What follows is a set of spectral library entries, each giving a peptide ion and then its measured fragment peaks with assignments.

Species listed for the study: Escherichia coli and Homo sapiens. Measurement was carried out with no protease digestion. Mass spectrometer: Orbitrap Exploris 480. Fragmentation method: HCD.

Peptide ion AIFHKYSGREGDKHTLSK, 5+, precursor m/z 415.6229
110.071,35 Imm-H / 120.081,20 Imm-F / 129.102,42 y1-H2O / 130.087,9 y1-NH3 / 136.076,12 Imm-Y /
147.113,12 y1 / 156.077,6 / 157.134,100 a2 / 166.061,14 / 185.128,11 b2 /
216.135,7 y2-H2O / 233.164,10 / 234.144,18 y2 / 257.140,15 / 266.161,11 /
268.108,16 / 284.167,7 y5-H2O++ / 285.135,50 / 293.171,18 y5++ / 344.977,6 /
347.230,6 y3 / 348.710,6 y6-NH3++ / 357.219,22 y6++ / 401.969,6 / 426.543,6 /
431.975,14 / 432.226,14 / 436.478,21 / 436.730,19 / 448.279,19 y4 /
464.240,6 / 464.737,7 / 468.743,21 / 468.993,33 / 473.246,58 /
473.496,50 / 475.564,11 / 493.252,11 y13+++ / 497.263,6 b13+++ / 501.517,11 /
501.768,19 / 502.017,12 / 515.739,12 / 524.274,7 / 529.946,6 /
530.275,17 / 535.950,24 y14+++ / 567.329,7 y5-H2O / 570.781,9 / 575.632,6 /
575.962,11 / 576.290,12 int. FHKY / 579.791,8 / 581.636,22 y15+++ / 585.341,11 y5 /
589.271,22 / 645.815,7 / 653.319,8 / 657.841,11 y12++ / 730.370,11 y13-H2O++ /
739.370,17 y13++ / 765.317,13 / 893.409,20 / 1021.502,6
Match confidence: very high